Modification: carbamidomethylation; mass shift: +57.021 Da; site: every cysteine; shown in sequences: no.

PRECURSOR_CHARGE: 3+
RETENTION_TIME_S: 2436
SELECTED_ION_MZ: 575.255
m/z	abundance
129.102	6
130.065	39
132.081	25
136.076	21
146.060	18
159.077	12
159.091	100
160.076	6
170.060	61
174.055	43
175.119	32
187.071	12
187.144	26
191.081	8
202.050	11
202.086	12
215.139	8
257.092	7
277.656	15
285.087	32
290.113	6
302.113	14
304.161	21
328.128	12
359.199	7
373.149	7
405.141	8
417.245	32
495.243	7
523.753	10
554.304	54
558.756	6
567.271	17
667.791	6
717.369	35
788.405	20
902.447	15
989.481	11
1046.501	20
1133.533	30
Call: WDAW[Dioxidation]SGSNAYHIER - 0.85; or another sequence or form - 0.15
Monoisotopic mass: 1722.7386 Da | Intensity explained: 61% | Backbone bonds with an ion: 12 of 13 | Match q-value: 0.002 | Protein: Beta-crystallin A3 (CRYBA1, P05813) | Species: Homo sapiens | Precursor neutral mass: 1722.743 Da | Residues whose order the peaks leave open: W1-D2
Fragment ions:
- y1+, 175.12
- y2+, 304.16
- y3+, 417.25
- y4+, 554.30
- y4++, 277.66
- y5+, 717.37
- y6+, 788.41
- y7+, 902.45
- y8+, 989.48
- y8++, 495.24
- y9+, 1046.50
- y9++, 523.75
- y10+, 1133.53
- y10++, 567.27
- b2+, 302.11
- b3+, 373.15
- y10-NH3++, 558.76
- y11-NH3++, 667.79
- DA-CO internal, 159.08
- DA internal, 187.07
- AW[Dioxidation] internal, 290.11
- DAW[Dioxidation] internal, 405.14
- Y immonium, 136.08
- W immonium, 159.09

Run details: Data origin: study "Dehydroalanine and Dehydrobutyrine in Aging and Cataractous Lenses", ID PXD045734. Sample from Homo sapiens. Conditions of this sample: material: lens fiber cells; extract: urea-insoluble fraction; lens region: cortex. The digest was prepared with trypsin. Instrument and fragmentation method: Q Exactive, HCD.